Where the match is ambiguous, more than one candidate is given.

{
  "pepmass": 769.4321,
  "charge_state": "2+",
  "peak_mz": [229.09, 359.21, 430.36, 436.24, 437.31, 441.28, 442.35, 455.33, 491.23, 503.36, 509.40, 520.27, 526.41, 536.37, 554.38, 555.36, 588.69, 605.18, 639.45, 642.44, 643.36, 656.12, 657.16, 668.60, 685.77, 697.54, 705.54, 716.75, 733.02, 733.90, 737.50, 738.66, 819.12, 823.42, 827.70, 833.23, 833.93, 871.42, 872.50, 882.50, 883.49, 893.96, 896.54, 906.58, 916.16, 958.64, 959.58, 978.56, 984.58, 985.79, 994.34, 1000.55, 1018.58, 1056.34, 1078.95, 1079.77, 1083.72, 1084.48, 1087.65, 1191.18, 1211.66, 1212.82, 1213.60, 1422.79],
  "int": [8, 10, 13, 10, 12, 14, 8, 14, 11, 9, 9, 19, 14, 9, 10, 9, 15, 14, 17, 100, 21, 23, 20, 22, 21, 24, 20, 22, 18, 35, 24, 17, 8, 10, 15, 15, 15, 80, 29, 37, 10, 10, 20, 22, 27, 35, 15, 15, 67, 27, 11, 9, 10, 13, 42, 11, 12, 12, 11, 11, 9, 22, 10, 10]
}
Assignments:
* 359.21 = y3 +ALR
* 430.36 = y4 +A
* 642.44 = y6 +PD
* 871.42 = y8 +ND
* 436.24 = y8²⁺
* 984.58 = y9 +L
* 1083.72 = y10 +V
* 1212.82 = y11 +E
* 455.33 = b4
* 554.38 = b5 +V
* 896.54 = b8 +LND
* 437.31 = b4-H2O
* 536.37 = b5-H2O
* 526.41 = a5
* 639.45 = a6
* 643.36 = y6 iso1
* 872.50 = y8 iso1
Match: LLVEVLNDPDAALR
Confidence: 0.99
Modified residues: none
Molecular formula: C68H116N18O22
Calculated monoisotopic mass: 1536.8512 Da
Error: -1.0 ppm
Matched intensity: 37%
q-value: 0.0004

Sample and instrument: Material from Populus tremula x Populus alba was analysed. The sample: strain: INRA 717-1B4; material: leaf; extract: chitin bead affinity pull-down, SDS-PAGE gel slice in-gel tryptic digest. Proteins were digested with trypsin. Instrument = LTQ Orbitrap Velos. Expect fragment mass errors of up to 0.5 m/z.